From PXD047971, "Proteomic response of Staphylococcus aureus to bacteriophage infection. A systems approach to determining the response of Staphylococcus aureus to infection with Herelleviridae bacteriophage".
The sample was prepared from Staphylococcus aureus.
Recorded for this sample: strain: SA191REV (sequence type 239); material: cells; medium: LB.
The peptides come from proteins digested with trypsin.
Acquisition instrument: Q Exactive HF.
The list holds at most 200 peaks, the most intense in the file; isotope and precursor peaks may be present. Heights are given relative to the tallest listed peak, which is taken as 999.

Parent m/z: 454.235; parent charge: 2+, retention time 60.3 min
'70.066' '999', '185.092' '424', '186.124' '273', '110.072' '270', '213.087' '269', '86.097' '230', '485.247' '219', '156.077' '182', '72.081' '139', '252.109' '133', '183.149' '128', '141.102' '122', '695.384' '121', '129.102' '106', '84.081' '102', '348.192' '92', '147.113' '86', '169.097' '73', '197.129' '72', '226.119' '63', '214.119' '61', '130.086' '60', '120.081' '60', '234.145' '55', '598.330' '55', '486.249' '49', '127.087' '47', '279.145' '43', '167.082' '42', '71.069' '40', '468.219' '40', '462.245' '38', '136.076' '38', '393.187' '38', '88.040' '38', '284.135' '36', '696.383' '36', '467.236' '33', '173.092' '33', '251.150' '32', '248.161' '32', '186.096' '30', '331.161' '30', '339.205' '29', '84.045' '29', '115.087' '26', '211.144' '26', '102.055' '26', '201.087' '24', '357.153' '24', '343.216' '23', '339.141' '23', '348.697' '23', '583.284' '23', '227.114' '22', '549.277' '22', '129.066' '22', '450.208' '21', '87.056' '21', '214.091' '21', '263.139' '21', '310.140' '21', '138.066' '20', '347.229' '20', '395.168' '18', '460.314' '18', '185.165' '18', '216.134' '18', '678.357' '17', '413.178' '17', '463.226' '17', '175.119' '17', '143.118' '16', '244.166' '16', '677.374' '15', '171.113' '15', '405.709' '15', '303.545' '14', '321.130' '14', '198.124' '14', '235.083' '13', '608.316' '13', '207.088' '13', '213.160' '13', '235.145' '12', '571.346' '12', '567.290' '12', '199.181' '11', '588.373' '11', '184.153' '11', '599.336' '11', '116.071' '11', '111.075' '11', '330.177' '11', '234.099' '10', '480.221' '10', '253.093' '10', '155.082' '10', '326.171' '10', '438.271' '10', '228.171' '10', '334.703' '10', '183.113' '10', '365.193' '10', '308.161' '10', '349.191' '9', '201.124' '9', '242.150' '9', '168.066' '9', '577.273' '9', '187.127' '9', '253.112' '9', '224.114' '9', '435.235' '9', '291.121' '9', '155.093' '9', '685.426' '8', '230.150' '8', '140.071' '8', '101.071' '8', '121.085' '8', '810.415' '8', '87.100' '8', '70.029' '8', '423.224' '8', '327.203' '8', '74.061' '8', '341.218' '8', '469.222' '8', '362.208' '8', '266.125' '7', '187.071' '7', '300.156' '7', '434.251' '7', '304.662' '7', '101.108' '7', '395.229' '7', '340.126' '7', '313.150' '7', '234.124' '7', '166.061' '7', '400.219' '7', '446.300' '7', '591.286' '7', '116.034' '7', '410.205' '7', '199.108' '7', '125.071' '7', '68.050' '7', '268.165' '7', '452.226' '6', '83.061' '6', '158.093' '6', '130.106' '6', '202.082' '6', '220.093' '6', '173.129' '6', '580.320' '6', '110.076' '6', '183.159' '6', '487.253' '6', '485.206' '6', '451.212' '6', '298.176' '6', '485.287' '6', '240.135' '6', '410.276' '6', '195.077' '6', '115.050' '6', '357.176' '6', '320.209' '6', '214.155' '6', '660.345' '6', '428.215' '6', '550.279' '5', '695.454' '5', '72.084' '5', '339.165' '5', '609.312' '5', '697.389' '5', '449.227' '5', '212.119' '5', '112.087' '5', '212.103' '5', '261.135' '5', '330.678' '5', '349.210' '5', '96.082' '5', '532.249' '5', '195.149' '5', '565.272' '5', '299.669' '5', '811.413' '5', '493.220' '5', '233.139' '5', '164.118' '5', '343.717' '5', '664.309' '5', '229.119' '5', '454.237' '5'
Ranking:
- PDPIHNSK	firm
Modified residues: none
Elemental formula: C39H62N12O13
Precursor neutral mass: 906.455 Da
Termini: one end was not made by the enzyme
Order taken from the database: none
Assigned peaks: 70.066 -> imm(P); 71.069 -> imm(P) isotope; 84.081 -> imm(K-NH3); 86.097 -> imm(L/I); 87.056 -> imm(N); 87.100 -> imm(L/I) isotope; 88.040 -> imm(D); 101.108 -> imm(K); 110.072 -> imm(H); 111.075 -> imm(H) isotope; 129.102 -> y1-H2O; 130.086 -> y1-NH3; 130.106 -> y1-H2O isotope; 147.113 -> y1; 183.149 -> internal-PI-CO; 184.153 -> internal-PI-CO isotope; 185.092 -> a2; 186.096 -> a2 isotope; 195.077 -> b2-H2O; 202.082 -> internal-NS; 211.144 -> internal-PI; 213.087 -> b2; 214.091 -> b2 isotope; 216.134 -> y2-H2O; 224.114 -> internal-HN-CO; 234.124 -> y4-H2O++; 234.145 -> y2; 251.150 -> internal-IH; 252.109 -> internal-HN; 253.112 -> internal-HN isotope; 299.669 -> y5++; 310.140 -> b3; 321.130 -> internal-HNS-H2O; 326.171 -> internal-DPI; 330.177 -> y3-H2O; 331.161 -> y3-NH3; 339.141 -> internal-HNS; 348.192 -> y3; 365.193 -> internal-IHN; 395.229 -> a4; 405.709 -> y7++; 423.224 -> b4; 452.226 -> internal-IHNS; 454.237 -> precursor++; 462.245 -> internal-PIHN; 467.236 -> y4-H2O; 468.219 -> y4-NH3; 469.222 -> y4-NH3 isotope; 485.247 -> y4; 486.249 -> y4 isotope; 487.253 -> y4 2nd isotope; 549.277 -> internal-PIHNS; 550.279 -> internal-PIHNS isotope; 580.320 -> y5-H2O; 598.330 -> y5; 599.336 -> y5 isotope; 677.374 -> y6-H2O; 678.357 -> y6-NH3; 695.384 -> y6; 696.383 -> y6 isotope; 697.389 -> y6 2nd isotope; 810.415 -> y7; 811.413 -> y7 isotope